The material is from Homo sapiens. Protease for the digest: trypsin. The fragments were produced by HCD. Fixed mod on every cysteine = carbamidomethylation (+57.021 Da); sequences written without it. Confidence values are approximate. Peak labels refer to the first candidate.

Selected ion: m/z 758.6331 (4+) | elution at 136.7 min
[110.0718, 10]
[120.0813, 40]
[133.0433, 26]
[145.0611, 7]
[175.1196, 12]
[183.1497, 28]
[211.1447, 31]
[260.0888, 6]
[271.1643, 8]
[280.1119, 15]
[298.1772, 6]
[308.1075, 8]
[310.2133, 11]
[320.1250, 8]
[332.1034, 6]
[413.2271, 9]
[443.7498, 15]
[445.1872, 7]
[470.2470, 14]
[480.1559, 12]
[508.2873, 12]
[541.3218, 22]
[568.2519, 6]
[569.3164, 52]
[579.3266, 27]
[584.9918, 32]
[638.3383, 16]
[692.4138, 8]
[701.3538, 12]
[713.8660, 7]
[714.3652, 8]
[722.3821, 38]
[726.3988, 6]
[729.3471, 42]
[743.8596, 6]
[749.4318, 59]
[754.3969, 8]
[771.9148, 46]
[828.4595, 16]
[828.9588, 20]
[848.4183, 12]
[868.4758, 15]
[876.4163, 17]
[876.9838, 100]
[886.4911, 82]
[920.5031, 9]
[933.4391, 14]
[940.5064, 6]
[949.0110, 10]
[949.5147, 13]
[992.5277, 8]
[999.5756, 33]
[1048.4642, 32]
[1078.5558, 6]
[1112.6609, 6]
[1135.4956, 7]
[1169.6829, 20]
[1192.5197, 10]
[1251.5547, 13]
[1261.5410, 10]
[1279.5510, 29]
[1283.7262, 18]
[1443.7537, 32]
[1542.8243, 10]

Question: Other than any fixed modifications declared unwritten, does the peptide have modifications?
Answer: Nope.

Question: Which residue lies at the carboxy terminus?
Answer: R, that is, arginine.

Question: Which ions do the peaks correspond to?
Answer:
- 175.1196: y1
- 508.2873: y4
- 579.3266: y5
- 692.4138: y6
- 749.4318: y7
- 886.4911: y8
- 443.7498: y8^2
- 999.5756: y9
- 1112.6609: y10
- 1169.6829: y11
- 1283.7262: y12
- 1443.7537: y13
- 722.3821: y13^2
- 1542.8243: y14
- 771.9148: y14^2
- 828.4595: y15^2
- 876.9838: y16^2
- 584.9918: y16^3
- 920.5031: y17^2
- 949.0110: y18^2
- 992.5277: y19^2
- 1078.5558: y21^2
- 413.2271: b4
- 470.2470: b5
- 569.3164: b6
- 729.3471: b7
- 876.4163: b8
- 933.4391: b9
- 1048.4642: b10
- 1135.4956: b11
- 568.2519: b11^2
- 1192.5197: b12
- 1279.5510: b13
- 868.4758: y8-H2O
- 713.8660: y13-NH3^2
- 940.5064: y18-NH3^2
- 1261.5410: b13-H2O
- 541.3218: a6
- 701.3538: a7
- 848.4183: a8
- 1251.5547: a13
- 145.0611: internal-SG
- 183.1497: internal-PL-CO
- 211.1447: internal-PL
- 260.0888: internal-GDS
- 280.1119: internal-CF-CO
- 298.1772: internal-SPL
- 308.1075: internal-CF
- 310.2133: internal-PLV
- 320.1250: internal-FGD
- 332.1034: internal-CNG
- 445.1872: internal-CNGL
- 480.1559: internal-CFGD
- 110.0718: immonium H
- 120.0813: immonium F
- 133.0433: immonium C(cam)
- 714.3652: y13-NH3^2 iso1
- 828.9588: y15^2 iso1
- 949.5147: y18^2 iso1

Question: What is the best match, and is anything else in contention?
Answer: GRQAGVCFGDSGSPLVCNGLIHGIASFVR (confidence 99%)